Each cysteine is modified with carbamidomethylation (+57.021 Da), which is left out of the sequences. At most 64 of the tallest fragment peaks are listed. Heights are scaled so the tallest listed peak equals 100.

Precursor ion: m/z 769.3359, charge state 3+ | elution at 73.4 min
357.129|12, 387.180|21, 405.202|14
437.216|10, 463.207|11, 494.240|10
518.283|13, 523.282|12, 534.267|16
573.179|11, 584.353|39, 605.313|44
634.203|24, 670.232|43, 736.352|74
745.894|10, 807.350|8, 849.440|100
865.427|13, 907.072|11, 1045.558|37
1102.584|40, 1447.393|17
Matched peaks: 849.440 y7 | 736.352 y6 | 605.313 y5 | 670.232 b6-98 | 1102.584 y10 | 1045.558 y9 | 387.180 y3-18 | 534.267 int PPPGNA | 405.202 y3 | 518.283 y4 | 357.129 b3 | 523.282 y9^2 | 573.179 b5-98 | 437.216 int PPGNA | 494.240 int PPGNAG
Peptide call: (-17.03)-QMNM(+15.99)S(+79.97)PPPGNAGPVIMSIEEK
Posterior probability: 75%
Alternative assignments: (-17.03)-QM(+15.99)NMS(+79.97)PPPGNAGPVIMSIEEK [25%]

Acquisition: Sample: Homo sapiens. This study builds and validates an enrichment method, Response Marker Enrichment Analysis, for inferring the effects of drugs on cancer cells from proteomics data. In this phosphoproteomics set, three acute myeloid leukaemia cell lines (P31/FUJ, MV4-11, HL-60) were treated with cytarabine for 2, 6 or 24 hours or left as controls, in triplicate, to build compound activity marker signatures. Conditions of this sample: strain: HL-60; material: acute myeloid leukaemia cell line cells; health: acute myeloid leukaemia; treatment: cytarabine; dose: 2 µM; time: 2 h; extract: phosphopeptide enrichment (TiO2). Proteins were digested with trypsin. Spectrometer: Q Exactive.